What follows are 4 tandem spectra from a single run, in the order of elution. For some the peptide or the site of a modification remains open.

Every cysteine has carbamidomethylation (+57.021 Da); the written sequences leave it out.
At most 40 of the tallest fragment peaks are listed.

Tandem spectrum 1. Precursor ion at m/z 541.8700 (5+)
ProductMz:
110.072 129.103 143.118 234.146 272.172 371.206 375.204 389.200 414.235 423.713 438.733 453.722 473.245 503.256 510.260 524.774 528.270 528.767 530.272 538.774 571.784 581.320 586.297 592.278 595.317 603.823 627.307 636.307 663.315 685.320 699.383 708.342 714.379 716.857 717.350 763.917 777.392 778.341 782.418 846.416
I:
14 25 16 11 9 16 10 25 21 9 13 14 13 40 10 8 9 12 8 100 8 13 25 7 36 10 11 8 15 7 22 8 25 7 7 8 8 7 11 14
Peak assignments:
* 234.146 = y2
* 371.206 = y3
* 586.297 = y5
* 699.383 = y6
* 414.235 = b4
* 777.392 = b7
* 389.200 = b7^2
* 438.733 = b8^2
* 503.256 = b9^2
* 538.774 = b10^2
* 595.317 = b11^2
* 716.857 = b13^2
* 129.103 = y1-18
* 708.342 = b13-17^2
* 143.118 = a2
* 473.245 = int Q[+0.9840]VML
* 592.278 = int PEHVE
* 663.315 = int PEHVEA
* 110.072 = immonium H
Best match: GLKDPEHVEALQDQSQ[+0.9840]VMLSQHSK
Chance of being right: 0.35
Competing matches: GLKDPEHVEALQ[+0.9840]DQSQVMLSQHSK, 0.25; GLKDPEHVEALQDQ[+0.9840]SQVMLSQHSK, 0.25; GLKDPEHVEALQDQSQVMLSQHSK via the M+1 peak, 0.05
Organism: Homo sapiens; Precursor neutral mass: 2704.314 Da

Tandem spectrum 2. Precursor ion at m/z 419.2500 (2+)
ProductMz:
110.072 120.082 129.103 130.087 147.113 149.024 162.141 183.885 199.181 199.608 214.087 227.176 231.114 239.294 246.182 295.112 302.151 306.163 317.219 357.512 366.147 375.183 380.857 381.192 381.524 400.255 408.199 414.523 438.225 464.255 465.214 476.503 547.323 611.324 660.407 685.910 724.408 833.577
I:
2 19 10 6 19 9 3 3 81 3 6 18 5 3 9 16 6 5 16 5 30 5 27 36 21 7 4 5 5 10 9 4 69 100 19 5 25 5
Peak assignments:
* 147.113 = y1
* 246.182 = y2
* 317.219 = y3
* 464.255 = y4
* 611.324 = y5
* 306.163 = y5^2
* 724.408 = y6
* 227.176 = b2
* 129.103 = y1-18
* 130.087 = y1-17
* 400.255 = y4-64
* 547.323 = y5-64
* 660.407 = y6-64
* 199.181 = a2
* 295.112 = int FM[+15.9949]
* 366.147 = int FM[+15.9949]A
* 408.199 = int LFM[+15.9949]
* 465.214 = int FM[+15.9949]AV
* 120.082 = immonium F
Best match: LLFM[+15.9949]AVK
Chance of being right: 0.99
Modified residues: oxidation on M4; Mass error: +2.9 ppm; Organism: Homo sapiens; Precursor neutral mass: 836.485 Da

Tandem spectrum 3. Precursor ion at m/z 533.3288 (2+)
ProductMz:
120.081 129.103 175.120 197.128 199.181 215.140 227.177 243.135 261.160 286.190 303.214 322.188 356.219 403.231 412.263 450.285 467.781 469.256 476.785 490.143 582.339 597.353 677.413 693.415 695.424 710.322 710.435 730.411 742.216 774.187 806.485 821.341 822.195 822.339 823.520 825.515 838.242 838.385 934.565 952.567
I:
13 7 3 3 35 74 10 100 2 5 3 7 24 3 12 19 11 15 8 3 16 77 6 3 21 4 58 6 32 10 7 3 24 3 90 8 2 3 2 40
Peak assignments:
* 303.214 = y2
* 450.285 = y3
* 597.353 = y4
* 710.435 = y5
* 823.520 = y6
* 412.263 = y6^2
* 952.567 = y7
* 476.785 = y7^2
* 243.135 = b2
* 356.219 = b3
* 129.103 = y1-18
* 286.190 = y2-17
* 693.415 = y5-17
* 806.485 = y6-17
* 467.781 = y7-18^2
* 215.140 = a2
* 199.181 = int LL-28
* 227.177 = int LL
* 261.160 = int LF
* 120.081 = immonium F
Best match: IELLFFRK
Chance of being right: 0.99
Modified residues: none; Mass error: +4.5 ppm; Organism: Homo sapiens; Precursor neutral mass: 1064.643 Da

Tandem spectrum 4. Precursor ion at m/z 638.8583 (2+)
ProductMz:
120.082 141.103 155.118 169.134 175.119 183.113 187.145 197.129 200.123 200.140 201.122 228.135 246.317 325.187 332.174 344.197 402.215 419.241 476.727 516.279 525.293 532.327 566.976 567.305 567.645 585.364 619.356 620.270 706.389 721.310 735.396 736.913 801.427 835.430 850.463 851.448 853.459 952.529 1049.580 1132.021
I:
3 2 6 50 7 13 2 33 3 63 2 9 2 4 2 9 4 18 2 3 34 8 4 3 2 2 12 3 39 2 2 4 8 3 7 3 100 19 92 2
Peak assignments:
* 175.119 = y1
* 419.241 = y3
* 532.327 = y4
* 619.356 = y5
* 706.389 = y6
* 853.459 = y7
* 952.529 = y8
* 1049.580 = y9
* 525.293 = y9^2
* 228.135 = b2
* 325.187 = b3
* 402.215 = y3-17
* 200.140 = a2
* 169.134 = int PV-28
* 183.113 = int SL-18
* 197.129 = int PV
* 201.122 = int SL
* 344.197 = int PVF
* 120.082 = immonium F
Best match: NLPVFSSLPFR
Chance of being right: 0.99
Modified residues: none; Mass error: +3.5 ppm; Organism: Homo sapiens; Precursor neutral mass: 1275.702 Da

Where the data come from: Organism of origin: Homo sapiens. Protease for the digest: trypsin. For these spectra the fragmentation method was HCD.